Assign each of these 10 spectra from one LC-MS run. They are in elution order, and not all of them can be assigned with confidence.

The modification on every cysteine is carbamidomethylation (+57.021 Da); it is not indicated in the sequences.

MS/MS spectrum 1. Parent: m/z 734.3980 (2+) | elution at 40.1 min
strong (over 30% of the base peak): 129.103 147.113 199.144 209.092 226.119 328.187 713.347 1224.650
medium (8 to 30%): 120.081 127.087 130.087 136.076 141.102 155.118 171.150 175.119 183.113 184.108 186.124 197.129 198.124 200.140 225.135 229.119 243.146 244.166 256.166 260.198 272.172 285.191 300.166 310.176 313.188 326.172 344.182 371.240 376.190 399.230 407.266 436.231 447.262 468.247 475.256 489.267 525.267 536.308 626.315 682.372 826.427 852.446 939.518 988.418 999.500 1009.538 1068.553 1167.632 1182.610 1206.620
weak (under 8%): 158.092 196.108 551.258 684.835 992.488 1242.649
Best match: NKGVELISTGGTYK via the M+1 peak
Assignment confidence: 0.99
Bond coverage: 11 of 13 | Neutral mass: 1466.781 Da (M+1 peak)
Peak labels:
y1 147.113
y2 310.176
y4 468.247
y5 525.267
y6 626.315
y7 713.347
y8 826.427
y9 939.518
y10 1068.553
y11 1167.632
y12 1224.650
b2 243.146
b3 300.166
b4 399.230
y1-H2O 129.103
y1-NH3 130.087
b2-H2O 225.135
b2-NH3 226.119
a3 272.172
a4 371.240
internal KGV 285.191
Y immonium 136.076

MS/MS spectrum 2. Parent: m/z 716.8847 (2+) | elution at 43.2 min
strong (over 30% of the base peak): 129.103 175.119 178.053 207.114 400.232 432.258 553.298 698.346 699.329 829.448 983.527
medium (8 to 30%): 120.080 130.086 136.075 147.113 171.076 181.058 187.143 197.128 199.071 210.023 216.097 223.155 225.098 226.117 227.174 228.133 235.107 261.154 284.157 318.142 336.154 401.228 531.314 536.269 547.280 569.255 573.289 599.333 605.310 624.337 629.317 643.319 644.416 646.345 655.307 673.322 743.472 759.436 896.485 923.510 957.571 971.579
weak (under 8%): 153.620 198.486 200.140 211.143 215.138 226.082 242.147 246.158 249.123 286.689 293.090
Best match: SFTISHIVDKER via the M+1 peak
Assignment confidence: 0.99
Bond coverage: 9 of 11 | Neutral mass: 1431.755 Da (M+1 peak)
Peak labels:
y1 175.119
y3 432.258
y4 547.280
y5 646.345
y6 759.436
y7 896.485
y8 983.527
y10++ 599.333
b2 235.107
b3 336.154
b5 536.269
b6 673.322
b11++ 629.317
b3-H2O 318.142
b6-H2O 655.307
a2 207.114
F immonium 120.080

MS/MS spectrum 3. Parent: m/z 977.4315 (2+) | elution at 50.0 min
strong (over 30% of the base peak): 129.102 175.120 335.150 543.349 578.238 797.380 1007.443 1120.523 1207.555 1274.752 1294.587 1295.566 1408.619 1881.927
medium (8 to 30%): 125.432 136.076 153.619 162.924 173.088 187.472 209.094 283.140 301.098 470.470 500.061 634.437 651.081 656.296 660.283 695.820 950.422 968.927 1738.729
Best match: MNN[Deamidated]GKNSSIGCIVNECR
Assignment confidence: 0.75
Other contenders: MN[Deamidated]NGKNSSIGCIVNECR, probability 0.15
Neutral mass: 1952.848 Da
Peak labels for the leading candidate:
y1 175.120
y2 335.150
y4 578.238
y7 950.422
y8 1007.443
y9 1120.523
y10 1207.555
y11 1294.587
y12 1408.619
y14++ 797.380
b6 660.283
y12-H2O++ 695.820
precursor-NH3++ 968.927

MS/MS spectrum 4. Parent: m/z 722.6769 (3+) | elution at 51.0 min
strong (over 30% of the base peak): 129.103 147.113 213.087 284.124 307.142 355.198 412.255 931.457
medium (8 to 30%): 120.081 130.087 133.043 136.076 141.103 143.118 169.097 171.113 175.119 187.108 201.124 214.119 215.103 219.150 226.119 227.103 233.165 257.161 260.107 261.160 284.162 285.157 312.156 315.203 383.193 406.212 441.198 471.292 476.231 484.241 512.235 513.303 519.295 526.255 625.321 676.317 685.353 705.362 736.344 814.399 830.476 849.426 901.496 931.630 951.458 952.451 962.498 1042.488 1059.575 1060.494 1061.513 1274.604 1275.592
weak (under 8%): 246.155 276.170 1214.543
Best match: KFVCTVCGYVHEGDTPPAK via the M+1 peak
Assignment confidence: 0.99
Bond coverage: 8 of 18 | Neutral mass: 2165.009 Da (M+1 peak)
Peak labels:
y1 147.113
y3 315.203
y4 412.255
y5 513.303
y7 685.353
y8 814.399
y9 951.458
y9++ 476.231
b2 276.170
b11++ 676.317
y1-H2O 129.103
y1-NH3 130.087
y2-NH3 201.124
F immonium 120.081
C(cam) immonium 133.043
Y immonium 136.076

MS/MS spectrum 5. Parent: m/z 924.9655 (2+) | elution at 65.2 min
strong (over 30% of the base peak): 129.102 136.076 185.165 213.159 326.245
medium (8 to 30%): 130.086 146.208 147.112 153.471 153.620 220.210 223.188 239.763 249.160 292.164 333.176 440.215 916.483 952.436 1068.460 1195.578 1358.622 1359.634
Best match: VIIYYKDDATAFNGEK via the M+2 peak
Assignment confidence: 0.90
Bond coverage: 6 of 15 | Neutral mass: 1847.916 Da (M+2 peak)
Peak labels:
y1 147.112
y3 333.176
y9 952.436
y12 1358.622
b2 213.159
b3 326.245
y1-H2O 129.102
y1-NH3 130.086
a2 185.165
internal YK 292.164
internal IYY 440.215
Y immonium 136.076
y12 13C 1359.634

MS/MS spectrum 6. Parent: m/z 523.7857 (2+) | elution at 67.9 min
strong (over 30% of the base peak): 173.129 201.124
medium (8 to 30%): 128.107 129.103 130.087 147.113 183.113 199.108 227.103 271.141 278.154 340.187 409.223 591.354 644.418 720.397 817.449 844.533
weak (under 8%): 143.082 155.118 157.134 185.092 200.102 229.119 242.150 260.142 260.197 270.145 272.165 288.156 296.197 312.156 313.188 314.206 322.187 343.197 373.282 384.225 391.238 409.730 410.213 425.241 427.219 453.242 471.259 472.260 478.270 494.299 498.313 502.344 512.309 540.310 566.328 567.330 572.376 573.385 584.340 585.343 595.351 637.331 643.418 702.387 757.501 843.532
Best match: LDPELSIMK via the M+1 peak
Assignment confidence: 0.99
Bond coverage: 7 of 8 | Neutral mass: 1045.557 Da (M+1 peak)
Peak labels:
y1 147.113
y2 278.154
y3 391.238
y4 478.270
y5 591.354
y6 720.397
y7 817.449
b2 229.119
y1-H2O 129.103
y1-NH3 130.087
y2-H2O 260.142
y6-H2O 702.387
a2 201.124
internal LSI-H2O 296.197
internal LSI 314.206
internal PEL 340.187
internal PELS 427.219

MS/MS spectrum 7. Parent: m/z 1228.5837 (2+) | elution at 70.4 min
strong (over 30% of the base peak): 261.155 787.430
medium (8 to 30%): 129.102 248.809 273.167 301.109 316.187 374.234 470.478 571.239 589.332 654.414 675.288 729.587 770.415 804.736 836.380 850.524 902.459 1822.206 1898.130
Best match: KITLTFESDDNDSSDPTTNINK via the M+1 peak
Assignment confidence: 0.60
Neutral mass: 2455.153 Da (M+1 peak)
Peak labels:
y2 261.155
y3 374.234
y5 589.332
y7 787.430
y8 902.459
y1-H2O 129.102
y7-NH3 770.415
internal TLT 316.187

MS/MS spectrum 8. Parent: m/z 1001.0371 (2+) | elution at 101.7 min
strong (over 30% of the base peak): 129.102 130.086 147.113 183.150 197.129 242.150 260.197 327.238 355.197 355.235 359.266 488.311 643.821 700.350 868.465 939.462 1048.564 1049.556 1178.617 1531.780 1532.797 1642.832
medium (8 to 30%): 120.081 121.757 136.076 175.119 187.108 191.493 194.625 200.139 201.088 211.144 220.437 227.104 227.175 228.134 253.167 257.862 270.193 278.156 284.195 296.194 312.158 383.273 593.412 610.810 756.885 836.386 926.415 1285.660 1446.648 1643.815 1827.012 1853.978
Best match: LRLPLCDMSQANLEVLK via the M+1 peak
Assignment confidence: 0.99
Bond coverage: 10 of 16 | Neutral mass: 2000.060 Da (M+1 peak)
Peak labels:
y1 147.113
y2 260.197
y3 359.266
y4 488.311
b2 270.193
b3 383.273
b5 593.412
b7 868.465
b11 1285.660
b12++ 700.350
b13++ 756.885
b16 1853.978
y1-H2O 129.102
y1-NH3 130.086
b2-NH3 253.167

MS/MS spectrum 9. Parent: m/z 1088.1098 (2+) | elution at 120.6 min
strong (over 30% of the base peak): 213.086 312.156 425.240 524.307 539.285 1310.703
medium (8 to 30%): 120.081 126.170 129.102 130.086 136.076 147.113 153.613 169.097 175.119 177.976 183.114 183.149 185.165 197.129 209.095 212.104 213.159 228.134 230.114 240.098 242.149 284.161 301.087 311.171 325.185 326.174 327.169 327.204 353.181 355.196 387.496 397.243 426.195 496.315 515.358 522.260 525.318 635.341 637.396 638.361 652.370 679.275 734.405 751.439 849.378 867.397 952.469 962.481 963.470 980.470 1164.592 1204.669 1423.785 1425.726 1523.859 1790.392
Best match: LNPDVLVIPDYYGTVALIAK via the M+1 peak
Assignment confidence: 0.90
Bond coverage: 8 of 19 | Neutral mass: 2174.205 Da (M+1 peak)
Peak labels:
y1 147.113
y5 515.358
y12 1310.703
y13 1423.785
b2 228.134
b3 325.185
b5 539.285
b6 652.370
b7 751.439
y1-H2O 129.102
y1-NH3 130.086
b5-NH3 522.260
b6-NH3 635.341
b7-NH3 734.405
internal PDV 312.156
internal IPD 326.174
internal PDVL 425.240
internal PDVLV 524.307
internal PDVLVI 637.396
Y immonium 136.076

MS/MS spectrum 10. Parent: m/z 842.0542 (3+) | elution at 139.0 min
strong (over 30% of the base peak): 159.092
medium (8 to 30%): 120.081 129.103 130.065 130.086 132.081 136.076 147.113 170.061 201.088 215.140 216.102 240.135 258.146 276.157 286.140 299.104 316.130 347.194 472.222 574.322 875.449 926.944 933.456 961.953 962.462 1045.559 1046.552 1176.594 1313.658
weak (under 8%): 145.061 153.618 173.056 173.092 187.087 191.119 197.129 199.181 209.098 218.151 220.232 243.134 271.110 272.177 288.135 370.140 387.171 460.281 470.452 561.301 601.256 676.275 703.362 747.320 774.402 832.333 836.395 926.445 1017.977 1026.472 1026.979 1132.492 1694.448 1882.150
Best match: DGLWEAFN[Deamidated]NYHMGITAENIAEK
Assignment confidence: 0.45
Other contenders: DGLWEAFNN[Deamidated]YHMGITAENIAEK, probability 0.35; DGLWEAFNNYHMGITAENIAEK via the M+1 peak, probability 0.15
Neutral mass: 2523.141 Da
Peak labels for the leading candidate:
y1 147.113
y2 276.157
y3 347.194
y4 460.281
y5 574.322
y6 703.362
y7 774.402
y8 875.449
y10 1045.559
y11 1176.594
y12 1313.658
y16++ 926.944
y17++ 962.462
y18++ 1026.979
b2 173.056
b3 286.140
b4 472.222
b5 601.256
y1-H2O 129.103
y1-NH3 130.086
y18-H2O++ 1017.977
a2 145.061
a3 258.146
internal TA 173.092
internal IT-H2O 197.129
internal EA 201.088
internal IT 215.140
internal WE-CO 288.135
internal WE 316.130
internal WEA 387.171
F immonium 120.081
Y immonium 136.076
W immonium 159.092

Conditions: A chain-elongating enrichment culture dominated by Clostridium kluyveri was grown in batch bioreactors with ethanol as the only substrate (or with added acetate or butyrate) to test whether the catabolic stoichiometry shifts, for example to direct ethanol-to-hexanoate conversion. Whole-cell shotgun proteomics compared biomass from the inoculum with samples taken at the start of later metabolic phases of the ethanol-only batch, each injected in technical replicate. Enzyme: trypsin. Setup: Q Exactive, HCD.